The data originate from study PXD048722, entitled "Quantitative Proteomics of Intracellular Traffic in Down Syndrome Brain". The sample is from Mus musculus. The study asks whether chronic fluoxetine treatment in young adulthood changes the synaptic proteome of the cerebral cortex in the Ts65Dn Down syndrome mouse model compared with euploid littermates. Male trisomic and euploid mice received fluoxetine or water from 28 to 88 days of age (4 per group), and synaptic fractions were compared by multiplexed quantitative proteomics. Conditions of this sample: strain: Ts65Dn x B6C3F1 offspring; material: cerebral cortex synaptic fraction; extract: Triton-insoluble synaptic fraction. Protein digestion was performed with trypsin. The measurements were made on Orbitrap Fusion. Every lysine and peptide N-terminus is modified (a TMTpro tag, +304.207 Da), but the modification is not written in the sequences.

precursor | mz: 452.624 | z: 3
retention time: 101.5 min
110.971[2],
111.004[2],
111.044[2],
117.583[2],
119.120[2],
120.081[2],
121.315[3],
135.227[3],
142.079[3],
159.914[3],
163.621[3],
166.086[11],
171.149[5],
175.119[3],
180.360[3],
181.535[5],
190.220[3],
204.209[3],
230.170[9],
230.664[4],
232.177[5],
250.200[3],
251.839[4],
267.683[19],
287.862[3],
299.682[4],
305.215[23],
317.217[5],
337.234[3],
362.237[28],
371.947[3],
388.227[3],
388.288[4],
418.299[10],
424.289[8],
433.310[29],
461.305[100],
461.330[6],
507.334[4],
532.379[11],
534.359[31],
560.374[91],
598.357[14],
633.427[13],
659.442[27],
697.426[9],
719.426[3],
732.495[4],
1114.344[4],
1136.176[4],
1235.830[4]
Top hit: GVVVVM[+15.9949]K (95%)
PTMs: oxidation on M6
Monoisotopic mass: 1354.8503 Da
Share of listed intensity explained: 73%
Cleavages seen: 5 of 6
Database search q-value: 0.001
Measured neutral mass: 1354.850 Da
Residues the ladder does not order: M6-K7
Ion assignments:
267.68,y2-CH4SO++
299.68,y2++
305.22,cleaved tag
362.24,b1
433.31,a2
461.31,b2
532.38,a3
534.36,y2-CH4SO
560.37,b3
598.36,y2
633.43,y3-CH4SO
659.44,b4
697.43,y3
732.50,y4-CH4SO